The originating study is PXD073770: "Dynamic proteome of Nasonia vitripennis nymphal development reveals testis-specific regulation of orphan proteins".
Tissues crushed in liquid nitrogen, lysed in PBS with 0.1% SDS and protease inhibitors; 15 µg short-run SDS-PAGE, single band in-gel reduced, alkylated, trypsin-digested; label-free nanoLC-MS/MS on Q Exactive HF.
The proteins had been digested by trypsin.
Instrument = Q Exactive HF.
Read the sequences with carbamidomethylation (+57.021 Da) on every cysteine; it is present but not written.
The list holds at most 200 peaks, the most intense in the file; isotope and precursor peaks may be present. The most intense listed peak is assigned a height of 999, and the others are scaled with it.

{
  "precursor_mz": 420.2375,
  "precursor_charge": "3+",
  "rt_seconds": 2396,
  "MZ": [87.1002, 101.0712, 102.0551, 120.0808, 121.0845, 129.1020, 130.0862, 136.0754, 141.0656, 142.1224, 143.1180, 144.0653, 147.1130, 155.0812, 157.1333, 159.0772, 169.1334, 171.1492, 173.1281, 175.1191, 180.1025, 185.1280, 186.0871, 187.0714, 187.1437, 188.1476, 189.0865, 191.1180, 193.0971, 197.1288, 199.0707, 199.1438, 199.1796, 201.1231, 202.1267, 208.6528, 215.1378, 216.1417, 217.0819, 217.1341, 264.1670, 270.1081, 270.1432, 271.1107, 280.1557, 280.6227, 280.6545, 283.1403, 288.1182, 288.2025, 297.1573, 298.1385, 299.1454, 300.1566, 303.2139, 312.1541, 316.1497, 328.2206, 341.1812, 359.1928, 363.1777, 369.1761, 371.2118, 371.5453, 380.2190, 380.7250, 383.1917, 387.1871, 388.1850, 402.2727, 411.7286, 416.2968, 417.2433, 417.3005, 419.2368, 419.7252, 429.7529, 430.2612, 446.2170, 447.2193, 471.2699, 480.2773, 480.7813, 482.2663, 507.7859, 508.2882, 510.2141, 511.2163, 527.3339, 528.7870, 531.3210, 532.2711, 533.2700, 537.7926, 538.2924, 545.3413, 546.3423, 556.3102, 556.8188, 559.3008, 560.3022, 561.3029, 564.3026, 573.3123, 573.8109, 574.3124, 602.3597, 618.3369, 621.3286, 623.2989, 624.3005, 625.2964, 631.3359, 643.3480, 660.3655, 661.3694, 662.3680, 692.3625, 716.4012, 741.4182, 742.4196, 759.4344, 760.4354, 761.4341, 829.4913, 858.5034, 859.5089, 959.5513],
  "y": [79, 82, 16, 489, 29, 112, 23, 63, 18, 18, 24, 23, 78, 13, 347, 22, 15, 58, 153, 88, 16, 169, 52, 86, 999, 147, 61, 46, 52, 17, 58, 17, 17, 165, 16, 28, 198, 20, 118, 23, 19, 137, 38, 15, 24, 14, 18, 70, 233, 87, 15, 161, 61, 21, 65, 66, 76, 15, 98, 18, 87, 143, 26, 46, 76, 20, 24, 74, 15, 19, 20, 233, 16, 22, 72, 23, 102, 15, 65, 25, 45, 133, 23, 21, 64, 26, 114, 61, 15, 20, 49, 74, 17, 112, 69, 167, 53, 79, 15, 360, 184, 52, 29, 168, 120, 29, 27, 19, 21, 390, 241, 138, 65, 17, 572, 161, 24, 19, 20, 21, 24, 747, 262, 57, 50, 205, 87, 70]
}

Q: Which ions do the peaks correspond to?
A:
147.1130  y1+ +K
303.2139  y2+ +R
416.2968  y3+ +I
208.6528  y3++
545.3413  y4+ +E
660.3655  y5+ +D
759.4344  y6+ +V
380.2190  y6++
858.5034  y7+ +V
429.7529  y7++
959.5513  y8+ +T
480.2773  y8++
537.7926  y9++ +D
573.3123  y10++ +A
185.1280  b2+ +IA
300.1566  b3+ +D
129.1020  y1-H2O+
130.0862  y1-NH3+
527.3339  y4-H2O+
264.1670  y4-H2O++
643.3480  y5-NH3+
741.4182  y6-H2O+
371.2118  y6-H2O++
471.2699  y8-H2O++
528.7870  y9-H2O++
564.3026  y10-H2O++
383.1917  b4-H2O+
482.2663  b5-H2O+
157.1333  a2+
270.1081  internal ADT-H2O
288.1182  internal ADT
298.1385  internal DTV-H2O
316.1497  internal DTV
387.1871  internal ADTV
102.0551  imm(E)
271.1107  internal ADT-H2O isotope
417.3005  y3+ isotope
480.7813  y8++ isotope
538.2924  y9++ isotope
546.3423  y4+ isotope
573.8109  y10++ isotope
574.3124  y10++ 2nd isotope
661.3694  y5+ isotope
662.3680  y5+ 2nd isotope
760.4354  y6+ isotope
761.4341  y6+ 2nd isotope
859.5089  y7+ isotope

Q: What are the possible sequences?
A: IADTVVDEIRK
Match probability: 0.99
Probably mixed in: TILM(+15.99)MGR [z=2] - y1+ 175.1191, b2+ 215.1378, b3+ 328.2206, y3+ 363.1777, y4+ 510.2141, y5+ 623.2989